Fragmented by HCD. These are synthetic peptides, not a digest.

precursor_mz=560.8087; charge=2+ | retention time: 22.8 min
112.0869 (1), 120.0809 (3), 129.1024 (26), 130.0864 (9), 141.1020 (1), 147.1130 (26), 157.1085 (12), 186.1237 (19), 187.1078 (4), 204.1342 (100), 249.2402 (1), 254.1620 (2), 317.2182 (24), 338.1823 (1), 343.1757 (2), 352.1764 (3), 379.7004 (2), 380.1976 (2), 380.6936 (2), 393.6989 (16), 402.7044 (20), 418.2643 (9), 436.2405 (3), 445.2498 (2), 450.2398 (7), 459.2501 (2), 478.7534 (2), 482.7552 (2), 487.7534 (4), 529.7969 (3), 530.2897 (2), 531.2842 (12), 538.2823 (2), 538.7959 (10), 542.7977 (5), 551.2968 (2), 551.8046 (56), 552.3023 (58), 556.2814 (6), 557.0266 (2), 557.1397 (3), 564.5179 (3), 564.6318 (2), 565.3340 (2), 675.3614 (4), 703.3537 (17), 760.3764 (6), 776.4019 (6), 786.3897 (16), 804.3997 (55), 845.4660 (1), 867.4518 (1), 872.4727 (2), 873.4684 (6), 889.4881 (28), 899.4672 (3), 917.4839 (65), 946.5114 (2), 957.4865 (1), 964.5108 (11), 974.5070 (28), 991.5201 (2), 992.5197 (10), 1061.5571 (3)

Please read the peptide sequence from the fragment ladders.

The precursor ion (m/z 560.8087, charge 2+) has a neutral mass of 1119.603 Da.

y ladder, starting at 19.018 for water plus a proton, read from the C-terminus:
y1 147.1130: +128.0952 = K
y2 204.1342: +57.0212 = G
y3 317.2182: +113.0840 = L/I
y4 418.2643: +101.0461 = T
y5 565.3340: +147.0697 = F
y 867.4518: +302.1178 = an unread stretch
y 964.5108: +97.0590 = P
MH+ exceeds the last y ion by 156.10, corresponding to R

b series (read from the N-terminus; start 1.007, a proton):
b2 254.1620: +253.1547 = a gap consistent with P + R
b 556.2814: +302.1194 = an unread stretch
b 703.3537: +147.0723 = F
b 804.3997: +101.0460 = T
b 917.4839: +113.0842 = L/I
b 974.5070: +57.0231 = G
From the final b ion to the whole peptide (MH+ minus water): 128.09 = K

Partial sequence: RP(302.1194 Da)FTLGK. I and L are not distinguished.

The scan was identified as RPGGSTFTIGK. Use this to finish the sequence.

GGST weighs 302.123, for the gap of 302.1194.
The whole peptide comes to 1119.604 Da, against 1119.603 measured.

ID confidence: near certain
Explained peaks: 204.13 is y_2, 917.48 is b_9, 552.30 is p-NH3^2, 551.80 is p-H2O^2, 804.40 is b_8, 889.49 is a_9, 974.51 is b_10, 129.10 is y_1-H2O, 147.11 is y_1, 317.22 is y_3, 402.70 is b_8^2, 186.12 is y_2-H2O, 703.35 is b_7, 786.39 is b_8-H2O, 393.70 is b_8-H2O^2, 964.51 is y_10, 418.26 is y_4, 130.09 is y_1-NH3, 450.24 is b_9-H2O^2, 776.40 is a_8, 556.28 is b_6, 487.75 is b_10^2, 187.11 is y_2-NH3, 675.36 is a_7, 120.08 is F immonium, 899.47 is b_9-H2O, 352.18 is b_7^2, 482.76 is y_10^2, 254.16 is b_2, 343.18 is b_7-H2O^2, 538.28 is b_6-H2O, 478.75 is b_10-H2O^2, 946.51 is y_10-H2O, 459.25 is b_9^2, 565.33 is y_5, 112.09 is R-NH3 immonium, 867.45 is y_9, 957.49 is b_10-NH3